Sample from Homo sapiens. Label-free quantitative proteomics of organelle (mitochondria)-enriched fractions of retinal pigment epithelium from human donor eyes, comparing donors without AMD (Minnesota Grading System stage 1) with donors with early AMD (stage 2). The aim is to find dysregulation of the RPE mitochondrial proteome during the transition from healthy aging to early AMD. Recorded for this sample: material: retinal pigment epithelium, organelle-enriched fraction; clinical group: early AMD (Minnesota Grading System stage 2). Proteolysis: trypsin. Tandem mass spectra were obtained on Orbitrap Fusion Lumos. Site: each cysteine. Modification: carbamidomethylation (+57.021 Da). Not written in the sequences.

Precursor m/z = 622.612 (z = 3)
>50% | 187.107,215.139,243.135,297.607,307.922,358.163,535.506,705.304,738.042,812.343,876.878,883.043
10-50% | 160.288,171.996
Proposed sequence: IEDVGSDEEDDSGKDKK
Estimated confidence: probable, 90%
Mods: none | Theoretical neutral mass: 1864.8174 Da | Matched intensity: 57% | Order taken from the database: G5-K17
Assigned peaks: 187.107: y3-NH3^2, 215.139: a2, 243.135: b2, 358.163: b3, 705.304: y13^2, 812.343: y15^2, 876.878: y16^2